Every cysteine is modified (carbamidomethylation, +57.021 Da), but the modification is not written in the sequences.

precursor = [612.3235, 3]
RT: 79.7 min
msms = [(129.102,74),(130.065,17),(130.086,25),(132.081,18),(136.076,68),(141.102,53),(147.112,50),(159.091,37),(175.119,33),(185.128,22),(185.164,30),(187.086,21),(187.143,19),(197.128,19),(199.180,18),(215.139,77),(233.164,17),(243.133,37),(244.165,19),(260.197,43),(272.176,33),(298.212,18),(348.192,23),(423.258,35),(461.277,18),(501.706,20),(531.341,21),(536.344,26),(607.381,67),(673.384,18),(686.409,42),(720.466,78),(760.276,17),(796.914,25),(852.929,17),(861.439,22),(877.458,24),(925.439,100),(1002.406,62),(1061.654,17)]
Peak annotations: 129.102: y1-H2O, 130.086: y1-NH3, 136.076: imm. Y, 147.112: y1, 185.128: internal-IA, 215.139: a2, 243.133: b2, 260.197: y2, 298.212: internal-IIA, 348.192: internal-ALY, 423.258: y3, 461.277: internal-IALY, 501.706: b8^2+, 536.344: y4, 607.381: y5, 673.384: y11^2+, 720.466: y6, 796.914: y13^2+, 852.929: y14-NH3^2+, 861.439: y14^2+, 1002.406: b8
Potential peptides:
* LECSHFNNIIALYLK | 99%
Calculated mass: 1833.9447 Da
Precursor mass error: +2.1 ppm
Intensity explained: 60%
Cleavages seen: 10 of 14
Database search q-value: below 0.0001
From protein: DNA damage-binding protein 1 (A0A7M7LMT6)
Residues: 901-915
Organism: Nasonia vitripennis
Measured neutral mass: 1833.949 Da
Order taken from the database: C3-S4, H5-N8

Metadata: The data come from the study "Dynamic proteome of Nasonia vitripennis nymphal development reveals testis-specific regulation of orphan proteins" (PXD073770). Taxonomy: Nasonia vitripennis. The enzyme used for digestion was trypsin. The measurements were made on Q Exactive HF.